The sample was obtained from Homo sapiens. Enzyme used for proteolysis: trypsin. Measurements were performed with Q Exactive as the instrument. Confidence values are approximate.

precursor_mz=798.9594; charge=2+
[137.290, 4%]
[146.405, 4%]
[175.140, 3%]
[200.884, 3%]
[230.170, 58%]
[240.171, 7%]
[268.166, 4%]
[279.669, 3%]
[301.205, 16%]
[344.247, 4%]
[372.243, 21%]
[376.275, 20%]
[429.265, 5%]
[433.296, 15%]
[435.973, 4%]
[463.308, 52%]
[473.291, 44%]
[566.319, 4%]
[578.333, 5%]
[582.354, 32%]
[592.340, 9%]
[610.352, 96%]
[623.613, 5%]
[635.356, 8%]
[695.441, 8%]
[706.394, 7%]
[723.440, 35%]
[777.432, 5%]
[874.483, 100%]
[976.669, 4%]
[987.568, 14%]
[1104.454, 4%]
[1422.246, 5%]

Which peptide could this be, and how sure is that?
{"(tmt)-AATHIPAAGDSK(tmt)": "confident, 99%"}

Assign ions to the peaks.
  874.483 y7+
  610.352 b4+
  230.170 intact tag
  463.308 y2+
  473.291 b3+
  723.440 b5+
  582.354 a4+
  372.243 b2+
  376.275 y1+
  301.205 b1+
  987.568 y8+
  592.340 b4-H2O+
  635.356 y4+
  695.441 a5+
  706.394 y5+
  578.333 y3+
  777.432 y6+
  344.247 a2+